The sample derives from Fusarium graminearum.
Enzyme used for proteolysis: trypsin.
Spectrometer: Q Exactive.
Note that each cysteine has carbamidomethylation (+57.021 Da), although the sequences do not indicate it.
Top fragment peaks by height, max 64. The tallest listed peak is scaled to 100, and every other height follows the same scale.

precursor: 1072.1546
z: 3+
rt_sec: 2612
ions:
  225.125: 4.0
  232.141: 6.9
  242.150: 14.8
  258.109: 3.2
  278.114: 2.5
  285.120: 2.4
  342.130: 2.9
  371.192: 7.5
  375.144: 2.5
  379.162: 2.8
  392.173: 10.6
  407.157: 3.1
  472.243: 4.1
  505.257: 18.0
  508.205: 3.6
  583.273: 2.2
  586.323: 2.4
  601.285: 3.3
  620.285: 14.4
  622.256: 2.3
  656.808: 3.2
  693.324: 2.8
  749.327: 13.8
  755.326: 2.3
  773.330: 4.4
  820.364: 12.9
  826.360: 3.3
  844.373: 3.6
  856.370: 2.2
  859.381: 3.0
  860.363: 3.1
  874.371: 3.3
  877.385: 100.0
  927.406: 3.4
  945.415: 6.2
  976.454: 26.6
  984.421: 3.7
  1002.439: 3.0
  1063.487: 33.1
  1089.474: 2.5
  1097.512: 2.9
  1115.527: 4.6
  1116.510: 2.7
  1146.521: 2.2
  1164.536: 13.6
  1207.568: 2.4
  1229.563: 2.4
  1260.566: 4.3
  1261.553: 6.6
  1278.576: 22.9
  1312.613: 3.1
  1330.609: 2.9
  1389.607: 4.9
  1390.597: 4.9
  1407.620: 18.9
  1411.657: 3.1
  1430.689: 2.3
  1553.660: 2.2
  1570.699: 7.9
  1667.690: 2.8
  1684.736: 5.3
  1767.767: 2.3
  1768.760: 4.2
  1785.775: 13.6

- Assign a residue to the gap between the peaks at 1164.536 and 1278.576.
  Gap of 114.040 observed, consistent with residue mass 114.043 for asparagine (N).

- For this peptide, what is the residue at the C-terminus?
  Residue: arginine (R).

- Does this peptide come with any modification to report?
  No.

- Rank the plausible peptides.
  LQETEGDATGLNTVTNYENTSVGAEDLCGR
Posterior probability: 0.99

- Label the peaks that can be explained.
  877.385 → y8
1063.487 → y10
976.454 → y9
1278.576 → y12
1407.620 → y13
505.257 → y4
242.150 → b2
620.285 → y5
749.327 → y6
1785.775 → y16
1164.536 → y11
820.364 → y7
392.173 → y3
1570.699 → y14
371.192 → b3
232.141 → y2
1261.553 → y12-NH3
945.415 → b9
1684.736 → y15
1390.597 → y13-NH3
1389.607 → y13-H2O
1115.527 → b11
773.330 → b7
1260.566 → y12-H2O
1768.760 → y16-NH3
472.243 → b4
225.125 → b2-NH3
984.421 → b10-H2O
508.205 → internal TNYE
844.373 → b8
927.406 → b9-H2O
826.360 → b8-H2O
601.285 → b5
258.109 → internal QE
407.157 → internal NYE
1312.613 → b13-H2O
860.363 → y8-NH3
1002.439 → b10
859.381 → y8-H2O
1330.609 → b13
1097.512 → b11-H2O
1667.690 → y15-NH3
379.162 → internal TNY
375.144 → y3-NH3
278.114 → internal NY
1229.563 → b12
1767.767 → y16-H2O
755.326 → b7-H2O
1553.660 → y14-NH3
1146.521 → y11-H2O
583.273 → b5-H2O